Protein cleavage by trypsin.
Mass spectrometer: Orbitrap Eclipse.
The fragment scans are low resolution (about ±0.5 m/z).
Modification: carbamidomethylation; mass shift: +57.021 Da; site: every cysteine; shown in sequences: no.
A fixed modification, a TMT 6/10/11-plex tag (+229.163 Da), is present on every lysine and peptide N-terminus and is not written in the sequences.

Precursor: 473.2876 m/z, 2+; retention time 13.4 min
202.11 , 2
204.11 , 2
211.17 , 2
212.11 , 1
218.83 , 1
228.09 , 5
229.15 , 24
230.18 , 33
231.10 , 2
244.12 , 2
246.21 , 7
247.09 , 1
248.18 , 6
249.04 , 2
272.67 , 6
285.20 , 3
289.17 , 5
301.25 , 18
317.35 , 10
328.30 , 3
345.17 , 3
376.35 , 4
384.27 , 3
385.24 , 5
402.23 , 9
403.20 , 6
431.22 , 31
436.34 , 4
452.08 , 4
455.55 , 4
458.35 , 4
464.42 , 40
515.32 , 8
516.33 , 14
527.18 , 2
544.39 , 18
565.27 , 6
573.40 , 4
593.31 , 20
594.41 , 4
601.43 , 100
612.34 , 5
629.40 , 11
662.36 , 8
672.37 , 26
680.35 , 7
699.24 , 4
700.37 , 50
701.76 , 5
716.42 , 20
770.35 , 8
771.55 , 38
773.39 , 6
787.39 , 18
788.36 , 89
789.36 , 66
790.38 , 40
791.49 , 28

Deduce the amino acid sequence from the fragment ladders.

Since the precursor at m/z 473.2876 has charge 2+, its neutral mass is 944.561 Da.

y ions in order from the C-terminus, measured from water plus a proton (19.018):
y2 246.21: +227.19 = a gap that may be A + R, or L/I + N, or Q + V (this step gives no order)
y3 345.17: +98.96 = V
y4 402.23: +57.06 = G
y5 515.32: +113.09 = L/I
y6 629.40: +114.08 = N
Remaining mass between the last y ion and MH+: 316.17 = S with the terminal +229.16

b ladder (N-terminus first), start = proton (1.007):
b1 317.35: +316.34 = S with the terminal +229.16
b2 431.22: +113.87 = N
b3 544.39: +113.17 = L/I
b4 601.43: +57.04 = G
b5 700.37: +98.94 = V
b6 771.55: +71.18 = A
Between the last b ion and the whole peptide (MH+ - H2O): 156.01 = R

With a calculated mass of 944.561 Da, SNLGVAR is the matched peptide. The ladders do not distinguish L from I.

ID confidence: very strong
Identified fragments: y2-H2O+ at 228.09, y2-NH3+ at 229.15, y2+ at 246.21, a1+ at 289.17, b1+ at 317.35, y3-NH3+ at 328.30, y3+ at 345.17, y4-H2O+ at 384.27, y4-NH3+ at 385.24, y4+ at 402.23, b2+ at 431.22, precursor-H2O++ at 464.42, y5+ at 515.32, a3+ at 516.33, b3+ at 544.39, a4+ at 573.40, b4+ at 601.43, y6-NH3+ at 612.34, y6+ at 629.40, b5+ at 700.37, b6+ at 771.55